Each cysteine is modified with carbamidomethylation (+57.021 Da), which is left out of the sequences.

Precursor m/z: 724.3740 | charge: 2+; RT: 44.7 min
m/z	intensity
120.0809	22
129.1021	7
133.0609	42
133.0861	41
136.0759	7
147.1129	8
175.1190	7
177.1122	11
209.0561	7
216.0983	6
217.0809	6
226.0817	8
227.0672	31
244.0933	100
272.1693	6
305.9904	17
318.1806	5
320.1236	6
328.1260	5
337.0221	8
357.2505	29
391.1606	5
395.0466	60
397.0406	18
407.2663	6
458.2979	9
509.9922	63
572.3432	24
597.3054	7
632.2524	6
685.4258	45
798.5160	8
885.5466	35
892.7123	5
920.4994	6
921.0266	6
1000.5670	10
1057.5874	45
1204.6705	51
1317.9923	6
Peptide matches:
* DQFGN(+0.98)SIINTPLK | 0.99
Mass error: -1.4 ppm
Explained intensity: 57%
Bonds covered: 10 of 12
Observed mass: 1446.733 Da
Explained peaks:
120.0809	22	imm. F
129.1021	7	y1-H2O
133.0609	42	unknown
133.0861	41	unknown
136.0759	7	unknown
147.1129	8	y1
175.1190	7	unknown
177.1122	11	unknown
209.0561	7	unknown
216.0983	6	a2
217.0809	6	unknown
226.0817	8	b2-H2O
227.0672	31	b2-NH3
244.0933	100	b2
272.1693	6	unknown
305.9904	17	unknown
318.1806	5	unknown
320.1236	6	internal FGN(+0.98)
328.1260	5	unknown
337.0221	8	unknown
357.2505	29	y3
391.1606	5	b3
395.0466	60	unknown
397.0406	18	unknown
407.2663	6	unknown
458.2979	9	y4
509.9922	63	unknown
572.3432	24	y5
597.3054	7	unknown
632.2524	6	unknown
685.4258	45	y6
798.5160	8	y7
885.5466	35	y8
892.7123	5	unknown
920.4994	6	unknown
921.0266	6	unknown
1000.5670	10	y9
1057.5874	45	y10
1204.6705	51	y11
1317.9923	6	unknown

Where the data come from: Source species: Homo sapiens. Enzymatic digestion was performed using trypsin. MS2 fragmentation method: HCD.